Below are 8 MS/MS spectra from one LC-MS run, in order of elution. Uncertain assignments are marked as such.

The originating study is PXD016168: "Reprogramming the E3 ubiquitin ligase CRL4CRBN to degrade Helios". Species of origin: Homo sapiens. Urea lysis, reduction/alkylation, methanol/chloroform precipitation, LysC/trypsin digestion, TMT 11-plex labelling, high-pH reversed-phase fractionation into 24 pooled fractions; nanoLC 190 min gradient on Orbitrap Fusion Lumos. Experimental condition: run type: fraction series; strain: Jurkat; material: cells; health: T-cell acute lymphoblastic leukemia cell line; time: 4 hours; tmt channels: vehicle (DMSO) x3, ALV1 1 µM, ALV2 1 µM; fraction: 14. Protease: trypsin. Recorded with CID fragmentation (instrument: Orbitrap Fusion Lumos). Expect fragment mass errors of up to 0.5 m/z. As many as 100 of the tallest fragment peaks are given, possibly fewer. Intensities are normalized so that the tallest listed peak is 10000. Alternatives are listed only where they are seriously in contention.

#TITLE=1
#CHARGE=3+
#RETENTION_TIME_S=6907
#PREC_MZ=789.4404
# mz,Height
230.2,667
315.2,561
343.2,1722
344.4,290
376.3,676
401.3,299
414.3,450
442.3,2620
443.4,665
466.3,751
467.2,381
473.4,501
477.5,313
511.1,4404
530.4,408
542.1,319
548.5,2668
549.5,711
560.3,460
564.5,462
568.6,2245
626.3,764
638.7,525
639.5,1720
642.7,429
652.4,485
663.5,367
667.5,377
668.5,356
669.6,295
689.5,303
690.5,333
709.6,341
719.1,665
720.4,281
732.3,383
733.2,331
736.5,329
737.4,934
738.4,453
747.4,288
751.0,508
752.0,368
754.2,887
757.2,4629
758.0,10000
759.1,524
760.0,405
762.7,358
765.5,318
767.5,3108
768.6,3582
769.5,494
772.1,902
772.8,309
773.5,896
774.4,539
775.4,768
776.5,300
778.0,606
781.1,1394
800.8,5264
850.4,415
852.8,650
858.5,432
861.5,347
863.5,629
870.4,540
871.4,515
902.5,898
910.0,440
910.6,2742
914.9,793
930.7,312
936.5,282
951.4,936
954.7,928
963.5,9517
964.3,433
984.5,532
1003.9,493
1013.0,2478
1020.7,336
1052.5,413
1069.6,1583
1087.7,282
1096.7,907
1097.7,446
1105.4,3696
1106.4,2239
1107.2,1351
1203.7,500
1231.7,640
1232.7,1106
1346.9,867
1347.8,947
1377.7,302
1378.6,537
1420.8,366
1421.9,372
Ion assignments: y13^2+ at 963.5; y10^2+ at 800.8; y5^2+ at 511.1; b5 at 767.5; y3 at 548.5; b2 at 442.3; y6^2+ at 568.6; b1 at 343.2; y7-H2O at 1232.7; a6 at 902.5; b10 at 1346.9; y3 M+1 at 549.5; y1 at 376.3; b2 M+1 at 443.4; y9^2+ at 719.1; b9 at 1231.7; a1 at 315.2; b4 at 652.4; a2 at 414.3; b12^2+ at 910.0; y4 at 663.5; y5 at 1020.7; y8^2+ at 690.5; y2 at 477.5
Best hit: (tmt)-LVPLDYGEDDK(tmt)N(deam)ATK(tmt) - confident, 99%
Error: +0.3 ppm

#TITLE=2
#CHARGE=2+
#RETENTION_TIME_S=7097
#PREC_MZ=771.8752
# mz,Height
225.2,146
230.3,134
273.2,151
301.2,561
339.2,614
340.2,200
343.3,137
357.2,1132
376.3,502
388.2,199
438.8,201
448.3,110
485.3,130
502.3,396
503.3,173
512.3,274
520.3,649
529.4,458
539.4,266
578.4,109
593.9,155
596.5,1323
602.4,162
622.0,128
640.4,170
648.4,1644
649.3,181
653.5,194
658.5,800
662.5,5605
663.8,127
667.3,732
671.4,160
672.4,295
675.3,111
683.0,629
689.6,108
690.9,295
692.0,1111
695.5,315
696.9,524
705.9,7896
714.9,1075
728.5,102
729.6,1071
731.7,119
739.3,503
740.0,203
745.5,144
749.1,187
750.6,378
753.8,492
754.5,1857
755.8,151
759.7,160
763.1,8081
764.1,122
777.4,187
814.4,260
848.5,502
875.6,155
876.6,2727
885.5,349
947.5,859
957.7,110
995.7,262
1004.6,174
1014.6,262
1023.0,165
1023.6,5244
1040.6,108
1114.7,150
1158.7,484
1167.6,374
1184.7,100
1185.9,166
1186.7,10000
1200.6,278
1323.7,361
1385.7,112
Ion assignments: b8 at 1186.7; prec-H2O^2+ at 763.1; b10^2+ at 705.9; b9^2+ at 662.5; b7 at 1023.6; b6 at 876.6; y3 at 357.2; b5 at 729.6; b4 at 658.5; y5 at 667.3; y4 at 520.3; y3-H2O at 339.2; a6 at 848.5; a8 at 1158.7; b3 at 529.4; y4-H2O at 502.3; b9 at 1323.7; y7 at 885.5; y10 at 1200.6; y8 at 1014.6; a7 at 995.7; y6 at 814.4
Best hit: (tmt)-LGEEAFFYHSN - confident, 99%
Error: +0.3 ppm

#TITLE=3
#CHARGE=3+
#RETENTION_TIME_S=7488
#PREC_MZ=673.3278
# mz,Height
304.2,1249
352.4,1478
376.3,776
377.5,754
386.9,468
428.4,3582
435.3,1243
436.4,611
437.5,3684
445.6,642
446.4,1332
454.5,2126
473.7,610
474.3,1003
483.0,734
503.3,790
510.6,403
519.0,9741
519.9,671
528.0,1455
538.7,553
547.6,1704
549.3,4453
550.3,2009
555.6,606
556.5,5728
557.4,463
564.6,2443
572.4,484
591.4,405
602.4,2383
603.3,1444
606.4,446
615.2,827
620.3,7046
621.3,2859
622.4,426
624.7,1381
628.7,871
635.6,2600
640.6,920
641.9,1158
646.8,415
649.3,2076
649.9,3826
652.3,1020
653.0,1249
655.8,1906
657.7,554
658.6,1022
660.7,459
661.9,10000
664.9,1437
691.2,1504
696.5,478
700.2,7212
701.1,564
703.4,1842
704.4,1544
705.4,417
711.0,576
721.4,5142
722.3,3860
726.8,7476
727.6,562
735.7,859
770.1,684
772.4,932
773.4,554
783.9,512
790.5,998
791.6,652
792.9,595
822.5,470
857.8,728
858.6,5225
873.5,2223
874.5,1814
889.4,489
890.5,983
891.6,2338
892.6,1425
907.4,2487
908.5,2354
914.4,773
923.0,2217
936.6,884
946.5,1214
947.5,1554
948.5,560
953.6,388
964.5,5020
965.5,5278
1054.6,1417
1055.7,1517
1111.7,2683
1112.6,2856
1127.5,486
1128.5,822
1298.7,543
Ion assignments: b7-H2O^2+ at 519.0; b10^2+ at 700.2; y5 at 620.3; b8^2+ at 556.5; y6 at 721.4; y8 at 964.5; y4 at 549.3; y5 M+1 at 621.3; b8 at 1111.7; y7 at 907.4; y9^2+ at 564.6; b3 at 602.4; b6 at 891.6; b6-H2O at 873.5; y7^2+ at 454.5; b9^2+ or y11-H2O^2+ at 649.3; y4 M+1 at 550.3; b4 or y6-H2O at 703.4; b8-H2O^2+ at 547.6; y8-NH3 at 947.5; b7^2+ at 528.0; b6 M+1 at 892.6; b7 at 1054.6; y2 at 304.2; y3 at 435.3; y8-H2O at 946.5; y11^2+ at 658.6; b5 at 790.5; y7-NH3 at 890.5; b5-H2O at 772.4; b9-H2O^2+ at 640.6; b11^2+ at 735.7; y10^2+ at 615.2; b2 at 503.3; b5 M+1 at 791.6; y8-NH3 M+1 at 948.5; b5-H2O M+1 at 773.4; y7-H2O at 889.4; y9 at 1127.5
Best hit: (tmt)-C(cam)IVTSTYGWTANMER - confident, 99%
Error: +0.8 ppm

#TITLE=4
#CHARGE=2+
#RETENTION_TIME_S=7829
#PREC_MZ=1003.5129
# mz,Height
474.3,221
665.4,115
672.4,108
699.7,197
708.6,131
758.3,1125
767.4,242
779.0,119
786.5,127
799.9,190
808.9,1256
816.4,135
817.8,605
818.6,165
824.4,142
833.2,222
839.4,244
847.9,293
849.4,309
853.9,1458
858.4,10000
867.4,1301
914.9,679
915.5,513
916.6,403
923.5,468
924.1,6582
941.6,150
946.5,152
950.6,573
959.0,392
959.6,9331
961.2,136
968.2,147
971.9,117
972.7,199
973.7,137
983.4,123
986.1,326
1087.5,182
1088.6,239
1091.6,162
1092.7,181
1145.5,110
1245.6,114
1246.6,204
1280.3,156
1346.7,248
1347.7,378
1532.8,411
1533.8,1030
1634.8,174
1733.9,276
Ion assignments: b6 at 915.5; b13 at 1532.8; b11 at 1346.7; y5 at 474.3; b10 at 1245.6
Best hit: (tmt)-VQDDEVGDGTTSVTVLAA - fairly confident, 90%
Error: +2.9 ppm

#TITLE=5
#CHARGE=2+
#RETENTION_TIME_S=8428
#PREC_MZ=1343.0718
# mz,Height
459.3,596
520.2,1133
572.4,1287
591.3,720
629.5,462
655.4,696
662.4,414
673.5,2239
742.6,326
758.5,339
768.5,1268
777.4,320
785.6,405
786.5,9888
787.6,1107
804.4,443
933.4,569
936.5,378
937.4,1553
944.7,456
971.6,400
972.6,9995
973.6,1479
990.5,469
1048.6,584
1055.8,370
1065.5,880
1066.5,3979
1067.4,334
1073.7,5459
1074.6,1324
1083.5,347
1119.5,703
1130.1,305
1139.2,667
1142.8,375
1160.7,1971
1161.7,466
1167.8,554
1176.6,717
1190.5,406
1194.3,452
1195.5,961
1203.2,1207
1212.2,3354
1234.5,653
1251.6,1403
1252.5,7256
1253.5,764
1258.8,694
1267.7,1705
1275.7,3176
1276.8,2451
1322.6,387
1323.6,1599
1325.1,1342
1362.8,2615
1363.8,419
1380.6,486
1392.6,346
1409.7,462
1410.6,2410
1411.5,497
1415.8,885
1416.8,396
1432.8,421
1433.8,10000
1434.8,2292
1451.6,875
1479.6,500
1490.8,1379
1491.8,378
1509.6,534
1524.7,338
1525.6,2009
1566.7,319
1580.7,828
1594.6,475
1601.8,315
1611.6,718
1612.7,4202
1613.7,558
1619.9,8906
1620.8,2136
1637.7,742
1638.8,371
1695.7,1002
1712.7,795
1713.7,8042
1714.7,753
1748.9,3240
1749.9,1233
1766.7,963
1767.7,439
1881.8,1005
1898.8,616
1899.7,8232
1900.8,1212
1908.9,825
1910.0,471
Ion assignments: b11 at 1433.8; b6 at 972.6; b5 at 786.5; b13 at 1619.9; y18 at 1899.7; y17 at 1713.7; y12 at 1252.5; b7 at 1073.7; y16 at 1612.7; y10 at 1066.5; b14 at 1748.9; b9 at 1275.7; b10 at 1362.8; b9 M+1 at 1276.8; y14 at 1410.6; b11 M+1 at 1434.8; b4 at 673.5; b13 M+1 at 1620.8; y15 at 1525.6; b8 at 1160.7; y13 at 1323.6; y9 at 937.4; b6 M+1 at 973.6; b12 at 1490.8; b7 M+1 at 1074.6; b3 at 572.4; b5-H2O at 768.5; b14 M+1 at 1749.9; y18 M+1 at 1900.8; y5 at 520.2; b5 M+1 at 787.6; y18-H2O at 1881.8; y17-H2O at 1695.7; y11 at 1195.5; b11-H2O at 1415.8; b15 at 1908.9; y12 M+1 at 1253.5; y17 M+1 at 1714.7; y6 at 591.3; b4-H2O at 655.4; b9-NH3 at 1258.8; y12-H2O at 1234.5; b2 at 459.3; y16 M+1 at 1613.7; y14 M+1 at 1411.5; y16-H2O at 1594.6; b15 M+1 at 1910.0; b8 M+1 at 1161.7; a6 at 944.7; b10 M+1 at 1363.8; y7 at 662.4; b12 M+1 at 1491.8; b8-H2O at 1142.8; b7-H2O at 1055.8; y14-H2O at 1392.6; a5 at 758.5; y10 M+1 at 1067.4; y8 at 777.4; b13-H2O at 1601.8
Best hit: (tmt)-DNLTLWTSDSAGEEC(cam)DAAEGAEN(deam) - fairly confident, 90%
Error: +2.1 ppm

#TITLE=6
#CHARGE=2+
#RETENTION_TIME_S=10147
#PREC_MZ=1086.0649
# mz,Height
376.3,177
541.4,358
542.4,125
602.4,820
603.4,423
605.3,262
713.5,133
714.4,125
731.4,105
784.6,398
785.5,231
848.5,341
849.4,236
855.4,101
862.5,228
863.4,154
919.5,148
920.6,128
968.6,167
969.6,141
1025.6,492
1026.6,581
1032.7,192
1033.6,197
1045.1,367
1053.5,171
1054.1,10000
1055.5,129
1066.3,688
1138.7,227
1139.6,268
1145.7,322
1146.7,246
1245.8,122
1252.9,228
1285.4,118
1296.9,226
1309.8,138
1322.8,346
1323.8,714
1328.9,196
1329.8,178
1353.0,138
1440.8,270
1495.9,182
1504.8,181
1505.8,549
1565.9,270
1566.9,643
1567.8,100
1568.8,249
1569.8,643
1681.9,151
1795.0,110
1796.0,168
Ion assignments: y3 at 602.4; y6 at 1025.6; y3 M+1 at 603.4; y9 at 1322.8; b6 at 848.5; b9 at 1145.7; y12 at 1565.9; b3 at 605.3; b12 at 1568.8; b9 M+1 at 1146.7; b6 M+1 at 849.4; y5 at 862.5; y7 at 1138.7; y1 at 376.3; y5 M+1 at 863.4; b7 at 919.5; y4 at 731.4
Best hit: (tmt)-M(ox)IDAGDALIYMEPEK(tmt) picked at isotope +1 - fairly confident, 90%

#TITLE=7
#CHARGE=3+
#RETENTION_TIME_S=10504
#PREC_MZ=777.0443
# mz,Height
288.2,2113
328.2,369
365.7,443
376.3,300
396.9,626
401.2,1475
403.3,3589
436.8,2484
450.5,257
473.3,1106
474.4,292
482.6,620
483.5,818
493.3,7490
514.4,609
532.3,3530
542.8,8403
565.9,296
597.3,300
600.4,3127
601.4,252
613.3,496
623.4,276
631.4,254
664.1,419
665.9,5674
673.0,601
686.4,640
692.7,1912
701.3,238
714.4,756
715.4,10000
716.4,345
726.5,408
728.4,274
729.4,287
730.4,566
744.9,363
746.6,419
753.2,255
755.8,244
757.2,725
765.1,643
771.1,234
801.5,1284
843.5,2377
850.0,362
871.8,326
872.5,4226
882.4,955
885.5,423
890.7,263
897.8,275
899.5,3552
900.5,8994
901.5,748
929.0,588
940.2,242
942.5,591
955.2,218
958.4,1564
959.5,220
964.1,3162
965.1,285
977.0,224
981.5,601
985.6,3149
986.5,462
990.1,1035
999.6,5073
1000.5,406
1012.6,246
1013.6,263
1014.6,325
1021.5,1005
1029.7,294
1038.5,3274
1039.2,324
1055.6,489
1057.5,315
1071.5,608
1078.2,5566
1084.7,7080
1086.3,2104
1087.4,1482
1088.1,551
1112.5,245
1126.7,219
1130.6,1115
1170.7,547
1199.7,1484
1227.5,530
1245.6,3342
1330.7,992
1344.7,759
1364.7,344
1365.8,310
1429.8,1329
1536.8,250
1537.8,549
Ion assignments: b11^2+ at 715.4; y8 at 900.5; b8^2+ at 542.8; b7^2+ at 493.3; b8 at 1084.7; b10^2+ at 665.9; b18^2+ at 1078.2; y9 at 999.6; b6 at 872.5; y3 at 403.3; b15^2+ at 899.5; y4 at 532.3; y11 at 1245.6; b16^2+ at 964.1; b7 at 985.6; b9^2+ at 600.4; b6^2+ at 436.8; y2 at 288.2; b9 at 1199.7; b5^2+ at 401.2; b11 at 1429.8; b5 at 801.5; y10 at 1130.6; b2 at 473.3; b17^2+ at 1021.5; b10 at 1330.7; y8-H2O at 882.4; y12 at 1344.7; y8 M+1 at 901.5; y14^2+ at 765.1; y4-H2O at 514.4; y12^2+ at 673.0; y9-H2O at 981.5; y17^2+ at 929.0; b4 at 730.4; b7 M+1 at 986.5; y9 M+1 at 1000.5; b14^2+ at 850.0; y10^2+ at 565.9; b2 M+1 at 474.4; y13^2+ at 729.4; y11^2+ at 623.4; y5 at 631.4
Best hit: (tmt)-DQQEAALVDMVN(-nh3)DGVEDLR - leaning, 70%

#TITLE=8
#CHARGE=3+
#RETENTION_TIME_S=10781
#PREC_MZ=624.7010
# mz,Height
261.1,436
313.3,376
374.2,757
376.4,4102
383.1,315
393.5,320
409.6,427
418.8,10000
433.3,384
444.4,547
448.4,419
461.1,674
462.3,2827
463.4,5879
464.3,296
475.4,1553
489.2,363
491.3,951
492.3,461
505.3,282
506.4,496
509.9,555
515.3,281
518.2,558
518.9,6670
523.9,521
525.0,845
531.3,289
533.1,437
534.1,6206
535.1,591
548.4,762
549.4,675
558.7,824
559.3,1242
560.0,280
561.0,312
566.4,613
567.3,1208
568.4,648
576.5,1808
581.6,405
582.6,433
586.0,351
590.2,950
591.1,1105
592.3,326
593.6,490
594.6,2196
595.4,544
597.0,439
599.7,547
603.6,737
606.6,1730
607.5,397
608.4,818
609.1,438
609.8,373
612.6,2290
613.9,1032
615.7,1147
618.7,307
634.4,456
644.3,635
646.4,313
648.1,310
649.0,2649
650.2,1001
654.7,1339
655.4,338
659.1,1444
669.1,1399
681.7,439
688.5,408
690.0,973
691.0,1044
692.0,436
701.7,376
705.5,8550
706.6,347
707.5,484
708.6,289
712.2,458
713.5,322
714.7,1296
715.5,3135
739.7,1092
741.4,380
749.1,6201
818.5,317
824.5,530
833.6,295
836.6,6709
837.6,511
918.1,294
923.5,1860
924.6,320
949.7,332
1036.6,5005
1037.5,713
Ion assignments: y5^2+ at 418.8; b11^2+ at 705.5; y5 at 836.6; b8^2+ at 518.9; b12^2+ at 749.1; y2 at 463.4; b8 at 1036.6; y1 at 376.4; b7^2+ at 462.3; b10^2+ at 649.0; b7 at 923.5; y3 at 576.5; y6^2+ at 475.4; b9^2+ at 567.3; y7^2+ at 525.0; b8 M+1 at 1037.5; b6 at 824.5; y5 M+1 at 837.6; b2 at 506.4; y6 at 949.7; b7 M+1 at 924.6; y5-H2O at 818.5; y2 M+1 at 464.3
Best hit: (tmt)-YLSSSGVLPYLSK(tmt) - confident, 99%
Error: +0.1 ppm